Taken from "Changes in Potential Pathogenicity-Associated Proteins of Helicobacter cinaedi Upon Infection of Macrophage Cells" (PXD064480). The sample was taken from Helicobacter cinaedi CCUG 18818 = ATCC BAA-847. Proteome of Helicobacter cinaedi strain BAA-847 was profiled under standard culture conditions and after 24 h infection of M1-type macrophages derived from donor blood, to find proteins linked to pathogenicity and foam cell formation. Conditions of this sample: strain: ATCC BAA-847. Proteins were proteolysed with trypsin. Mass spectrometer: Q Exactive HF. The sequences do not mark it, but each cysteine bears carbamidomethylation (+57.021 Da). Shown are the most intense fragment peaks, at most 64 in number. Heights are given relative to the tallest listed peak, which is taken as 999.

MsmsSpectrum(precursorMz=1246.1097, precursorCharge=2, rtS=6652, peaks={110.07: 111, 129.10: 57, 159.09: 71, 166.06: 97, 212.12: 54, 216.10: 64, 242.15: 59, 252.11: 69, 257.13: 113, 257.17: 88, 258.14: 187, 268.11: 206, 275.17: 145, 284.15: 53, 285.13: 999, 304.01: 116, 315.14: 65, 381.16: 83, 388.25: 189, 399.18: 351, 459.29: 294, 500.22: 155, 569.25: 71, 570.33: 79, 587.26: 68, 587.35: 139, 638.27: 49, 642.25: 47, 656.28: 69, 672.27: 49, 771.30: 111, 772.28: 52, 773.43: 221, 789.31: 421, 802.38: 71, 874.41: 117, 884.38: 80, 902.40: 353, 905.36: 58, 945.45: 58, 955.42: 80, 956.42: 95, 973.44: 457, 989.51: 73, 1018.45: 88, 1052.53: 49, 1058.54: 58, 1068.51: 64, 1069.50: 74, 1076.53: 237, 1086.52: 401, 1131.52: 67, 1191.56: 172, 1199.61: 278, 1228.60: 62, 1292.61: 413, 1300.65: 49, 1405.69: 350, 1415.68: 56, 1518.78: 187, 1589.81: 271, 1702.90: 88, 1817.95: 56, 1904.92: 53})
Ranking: {"FHNTSSDIALLTDSSEWQALQK": "99%"}
Modified residues: none
Theoretical neutral mass: 2490.2027 Da
Share of listed intensity explained: 83%
Cleavages seen: 17 of 21
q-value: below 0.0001
From protein: 3,4-dihydroxy-2-butanone 4-phosphate synthase (ribB, A0AAI8MLT9)
Protein's organism: Helicobacter cinaedi
Measured neutral mass: 2490.205 Da
Residues whose order the peaks leave open: F1-H2, S6-D7, S15-E16, Q21-K22
Ion assignments: {"immonium H": 110.07, "y1-H2O": 129.10, "immonium W": 159.09, "NT internal": 216.10, "LQ internal": 242.15, "HN internal": 252.11, "y2-NH3": 258.14, "y2": 275.17, "b2": 285.13, "WQ internal": 315.14, "y3": 388.25, "b3": 399.18, "y4": 459.29, "b4": 500.22, "b5-H2O": 569.25, "y5-NH3": 570.33, "b5": 587.26, "y5": 587.35, "b6-H2O": 656.28, "b7-H2O": 771.30, "y6": 773.43, "b7": 789.31, "a8": 874.41, "b8-H2O": 884.38, "b8": 902.40, "b9-H2O": 955.42, "b9-NH3": 956.42, "b9": 973.44, "y8": 989.51, "b10-H2O": 1068.51, "b10-H2O+i": 1069.50, "y9": 1076.53, "b10": 1086.52, "y10": 1191.56, "b11": 1199.61, "y11": 1292.61, "b12": 1300.65, "y12": 1405.69, "b13": 1415.68, "y13": 1518.78, "y14": 1589.81, "y15": 1702.90}